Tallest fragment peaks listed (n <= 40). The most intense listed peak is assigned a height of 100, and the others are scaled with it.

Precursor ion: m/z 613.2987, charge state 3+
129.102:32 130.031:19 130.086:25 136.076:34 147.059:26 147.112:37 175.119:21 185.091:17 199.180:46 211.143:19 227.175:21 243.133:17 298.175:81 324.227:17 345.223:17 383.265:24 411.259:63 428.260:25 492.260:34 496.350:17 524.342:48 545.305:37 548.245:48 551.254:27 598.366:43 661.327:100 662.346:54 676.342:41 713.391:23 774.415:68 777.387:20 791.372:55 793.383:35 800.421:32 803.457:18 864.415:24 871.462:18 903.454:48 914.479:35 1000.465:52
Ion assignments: y1+ (147.11), y5+ (545.31), y6+ (676.34), y7+ (791.37), b2+ (185.09), b3+ (298.18), b4+ (411.26), b5+ (524.34), y1-H2O+ (129.10), y1-NH3+ (130.09), a4+ (383.27), a5+ (496.35), internal PLI (324.23)
Peptide call: SPLIIFSDC(pam)DMNNAVK [70%] or something unlisted [30%]
Measured neutral mass: 1836.874 Da

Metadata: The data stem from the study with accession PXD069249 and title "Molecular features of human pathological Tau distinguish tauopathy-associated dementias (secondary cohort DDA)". Sample species: Homo sapiens. Recorded for this sample: material: brain tissue, Brodmann area 39; extract: sarkosyl-insoluble fraction; clinical group: progressive supranuclear palsy. The protease used was trypsin. The measurements used Q Exactive HF as the mass spectrometer and HCD for fragmentation.